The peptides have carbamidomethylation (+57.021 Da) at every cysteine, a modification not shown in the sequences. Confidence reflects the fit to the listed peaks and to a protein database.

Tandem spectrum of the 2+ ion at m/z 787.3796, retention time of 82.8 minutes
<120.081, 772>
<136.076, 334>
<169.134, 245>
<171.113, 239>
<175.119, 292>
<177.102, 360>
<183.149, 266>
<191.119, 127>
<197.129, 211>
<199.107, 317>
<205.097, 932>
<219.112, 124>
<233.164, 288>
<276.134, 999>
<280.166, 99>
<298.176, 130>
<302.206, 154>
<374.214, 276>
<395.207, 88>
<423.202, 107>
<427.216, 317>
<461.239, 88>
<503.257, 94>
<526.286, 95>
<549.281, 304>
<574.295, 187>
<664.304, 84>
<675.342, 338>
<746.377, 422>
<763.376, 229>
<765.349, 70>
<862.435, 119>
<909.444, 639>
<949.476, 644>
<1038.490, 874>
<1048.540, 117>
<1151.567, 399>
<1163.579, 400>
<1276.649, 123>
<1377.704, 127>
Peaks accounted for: 276.134: b3; 205.097: b2; 1038.490: y9; 120.081: imm. F; 909.444: y8; 746.377: y7; 1151.567: y10; 177.102: a2; 675.342: y6; 136.076: imm. Y; 175.119: y1; 374.214: y3; 574.295: y5; 191.119: internal FA-28; 219.112: internal FA; 423.202: b4; 503.257: y4; 461.239: internal AFIE; 395.207: a4
Peptide call: GFAFIEYATAEQAR 0.90
Formula: C72H104N18O22; Calculated mass: 1572.7573 Da; Mass error: -8.0 ppm; Cleavages seen: 11 of 13; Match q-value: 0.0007; Species: Phaeodactylum tricornutum; Residues the ladder does not order: G1-F2, Q12-A13

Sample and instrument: Organism: Phaeodactylum tricornutum. Sample conditions: strain: Pt1 CCMP2561; material: cells; time: 7 days. Enzyme: trypsin. MS instrument: Q Exactive HF | fragmentation: HCD.